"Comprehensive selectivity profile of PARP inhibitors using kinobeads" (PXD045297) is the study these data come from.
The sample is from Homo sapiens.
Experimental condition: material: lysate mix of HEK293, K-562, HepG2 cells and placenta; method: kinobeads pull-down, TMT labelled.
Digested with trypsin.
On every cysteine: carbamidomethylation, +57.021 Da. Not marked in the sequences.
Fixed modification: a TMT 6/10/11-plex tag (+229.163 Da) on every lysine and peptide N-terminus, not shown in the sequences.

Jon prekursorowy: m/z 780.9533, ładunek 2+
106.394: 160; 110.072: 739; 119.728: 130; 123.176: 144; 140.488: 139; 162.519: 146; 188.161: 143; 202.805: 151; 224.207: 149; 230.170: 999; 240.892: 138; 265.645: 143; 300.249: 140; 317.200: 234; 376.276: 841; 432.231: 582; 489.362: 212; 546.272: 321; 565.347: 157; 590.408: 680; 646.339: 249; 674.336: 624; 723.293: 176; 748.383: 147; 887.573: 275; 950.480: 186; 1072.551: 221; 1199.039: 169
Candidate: SDNQPTVTIK
Estimated confidence: 0.99
Formula: C62[13C]8H119N15[15N]2O22 | Monoisotopic mass: 1559.8925 Da | Backbone bonds with an ion: 7 of 9 | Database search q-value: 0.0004 | Neutral mass: 1559.892 Da | Cleavage: one end was not made by the enzyme | Residues whose order the peaks leave open: P5-V7
Explained peaks:
230.170	cleaved tag
376.276	y_1
590.408	y_3
674.336	b_4
432.231	b_2
546.272	b_3
887.573	y_6
646.339	a_4
317.200	b_1
1072.551	b_8
489.362	y_2
565.347	y_8(2+)